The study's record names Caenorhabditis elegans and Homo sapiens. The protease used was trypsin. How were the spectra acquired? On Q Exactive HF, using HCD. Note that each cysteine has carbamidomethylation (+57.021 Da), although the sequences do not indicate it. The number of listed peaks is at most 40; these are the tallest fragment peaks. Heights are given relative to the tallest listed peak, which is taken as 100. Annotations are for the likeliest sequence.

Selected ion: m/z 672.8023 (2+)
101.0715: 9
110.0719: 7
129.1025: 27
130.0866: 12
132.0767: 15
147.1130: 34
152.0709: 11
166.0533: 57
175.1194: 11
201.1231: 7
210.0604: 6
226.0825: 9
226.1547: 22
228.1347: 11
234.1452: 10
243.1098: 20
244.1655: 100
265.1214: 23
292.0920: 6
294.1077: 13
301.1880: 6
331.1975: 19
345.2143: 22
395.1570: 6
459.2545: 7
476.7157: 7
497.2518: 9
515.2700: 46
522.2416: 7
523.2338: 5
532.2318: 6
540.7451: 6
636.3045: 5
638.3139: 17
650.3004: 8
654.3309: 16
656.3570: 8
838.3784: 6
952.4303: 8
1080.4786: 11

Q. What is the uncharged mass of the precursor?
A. First m/z − 1.00728, then × 2: 1343.590 Da.

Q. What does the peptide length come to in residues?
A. 12 residues.

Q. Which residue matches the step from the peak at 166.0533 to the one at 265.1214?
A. That is a gap of 99.0681, so it matches valine (V) (residue mass 99.0684).

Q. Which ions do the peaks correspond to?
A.
166.0533	y(1)
265.1214	y(2)
243.1098	b(2)
522.2416	b(5)
650.3004	b(6)
838.3784	b(8)
952.4303	b(9)
476.7157	b(9)^2
1080.4786	b(10)
540.7451	b(10)^2
201.1231	y(2)-64
226.0825	b(2)-17
532.2318	b(10)-17^2
101.0715	imm(Q)
110.0719	imm(H)

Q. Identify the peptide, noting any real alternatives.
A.
#1 NQAAHQSTNQVM[Oxidation] 99%

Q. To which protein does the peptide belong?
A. Alpha-mannosidase (aman-1, Q20829, Caenorhabditis elegans), residues 274 to 285.